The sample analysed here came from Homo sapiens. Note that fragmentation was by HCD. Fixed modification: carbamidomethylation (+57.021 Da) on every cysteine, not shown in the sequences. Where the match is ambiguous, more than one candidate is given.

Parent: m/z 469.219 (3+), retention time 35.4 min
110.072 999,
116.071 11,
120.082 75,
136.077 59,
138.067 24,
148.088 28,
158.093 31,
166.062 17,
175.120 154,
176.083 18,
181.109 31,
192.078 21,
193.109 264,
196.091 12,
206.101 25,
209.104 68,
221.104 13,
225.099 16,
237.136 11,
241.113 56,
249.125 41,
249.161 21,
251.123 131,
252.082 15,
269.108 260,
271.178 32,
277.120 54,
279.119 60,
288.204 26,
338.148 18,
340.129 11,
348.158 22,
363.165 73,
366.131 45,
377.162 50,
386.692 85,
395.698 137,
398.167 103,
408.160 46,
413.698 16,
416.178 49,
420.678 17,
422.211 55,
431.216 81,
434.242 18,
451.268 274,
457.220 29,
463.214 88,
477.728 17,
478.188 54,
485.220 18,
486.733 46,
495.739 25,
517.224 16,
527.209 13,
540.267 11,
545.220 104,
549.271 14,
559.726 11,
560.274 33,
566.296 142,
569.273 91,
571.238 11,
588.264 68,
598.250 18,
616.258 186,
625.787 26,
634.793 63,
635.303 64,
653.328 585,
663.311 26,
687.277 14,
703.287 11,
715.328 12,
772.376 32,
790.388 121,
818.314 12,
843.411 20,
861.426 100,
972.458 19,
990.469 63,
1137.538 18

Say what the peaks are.
Imm-H 110.072, Imm-F 120.082, Imm-Y 136.077, y1-NH3 158.093, y1 175.120, AH-CO internal 181.109, AH internal 209.104, HS internal 225.099, a2 241.113, FE-CO internal 249.125, MF-CO internal 251.123, b2 269.108, y2-NH3 271.178, FE internal 277.120, MF internal 279.119, y2 288.204, EAH internal 338.148, HSD internal 340.129, FEA internal 348.158, SDY internal 366.131, b6(2+) 377.162, y6-H2O(2+) 386.692, y6(2+) 395.698, b3-H2O 398.167, MFE internal 408.160, b3 416.178, b7(2+) 420.678, y7-H2O(2+) 422.211, y7(2+) 431.216, y3-NH3 434.242, y3 451.268, precursor-H2O(3+) 463.214, b8(2+) 478.188, FEAH internal 485.220, y8-H2O(2+) 486.733, y8(2+) 495.739, a4 517.224, b4-H2O 527.209, b4 545.220, y4-NH3 549.271, b9(2+) 559.726, y4 566.296, y9(2+) 569.273, a5 588.264, b5-H2O 598.250, b5 616.258, y10-H2O(2+) 625.787, y10(2+) 634.793, y5 653.328, y6-H2O 772.376, y6 790.388, y7-H2O 843.411, y7 861.426, y8-H2O 972.458, y8 990.469, y9 1137.538

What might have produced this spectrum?
HMFEAHSDYIR - 99%

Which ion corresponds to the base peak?
m/z 110.072 corresponds to Imm-H, i.e. the immonium ion of histidine.

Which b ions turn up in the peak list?
b2, b3, b4, b5, b6, b7, b8 and b9.

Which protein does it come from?
Coatomer subunit beta' (COPB2, P35606), residues 93 to 103.